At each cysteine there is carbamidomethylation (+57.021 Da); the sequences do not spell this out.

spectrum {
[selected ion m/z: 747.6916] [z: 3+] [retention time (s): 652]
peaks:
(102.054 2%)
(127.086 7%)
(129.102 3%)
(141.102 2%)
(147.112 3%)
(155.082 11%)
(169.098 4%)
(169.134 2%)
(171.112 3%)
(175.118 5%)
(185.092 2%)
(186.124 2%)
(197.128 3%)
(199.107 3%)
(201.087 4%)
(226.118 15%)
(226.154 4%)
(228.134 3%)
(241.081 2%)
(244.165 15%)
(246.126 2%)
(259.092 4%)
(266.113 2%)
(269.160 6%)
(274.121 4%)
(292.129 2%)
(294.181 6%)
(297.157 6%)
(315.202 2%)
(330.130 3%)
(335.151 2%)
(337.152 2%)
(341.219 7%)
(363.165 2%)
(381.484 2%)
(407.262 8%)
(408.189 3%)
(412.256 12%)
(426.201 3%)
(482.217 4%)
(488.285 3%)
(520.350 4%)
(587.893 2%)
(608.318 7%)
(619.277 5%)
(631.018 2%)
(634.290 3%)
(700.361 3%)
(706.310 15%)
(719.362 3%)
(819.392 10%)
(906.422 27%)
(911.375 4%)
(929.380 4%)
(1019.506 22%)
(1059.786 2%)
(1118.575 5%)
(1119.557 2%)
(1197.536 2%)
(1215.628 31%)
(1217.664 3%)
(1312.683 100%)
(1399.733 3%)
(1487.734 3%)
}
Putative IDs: {"GPAAEEEASSPPVLSLSHFCR": 0.99}
Molecular formula: C96H149N27O33S | Theoretical neutral mass: 2240.0532 Da | Matched intensity: 76% | Bonds covered: 16 of 20 | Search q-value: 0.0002 | Precursor neutral mass: 2240.053 Da
Assigned peaks: 175.12 (y1 +R), 335.15 (y2 +C), 482.22 (y3 +F), 619.28 (y4 +H), 706.31 (y5 +S), 819.39 (y6 +L), 906.42 (y7 +S), 1019.51 (y8 +L), 1118.58 (y9 +V), 1215.63 (y10 +P), 608.32 (y10++), 1312.68 (y11 +P), 700.36 (y12++ +S), 155.08 (b2 +GP), 226.12 (b3 +A), 297.16 (b4 +A), 426.20 (b5 +E), 929.38 (b10), 408.19 (b5-H2O), 911.38 (b10-H2O), 127.09 (a2), 269.16 (a4), 141.10 (PA-CO internal), 169.10 (PA internal), 169.13 (PV-CO internal), 185.09 (SP internal), 197.13 (PV internal), 201.09 (AE internal), 241.08 (EE-H2O internal), 259.09 (EE internal), 294.18 (PPV internal), 330.13 (AEE internal), 407.26 (PPVL internal), 102.05 (imm(E))

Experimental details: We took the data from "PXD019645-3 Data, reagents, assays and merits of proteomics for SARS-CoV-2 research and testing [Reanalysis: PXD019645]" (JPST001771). The sample: material: cells. Digested with trypsin. Acquisition instrument: Orbitrap Fusion Lumos.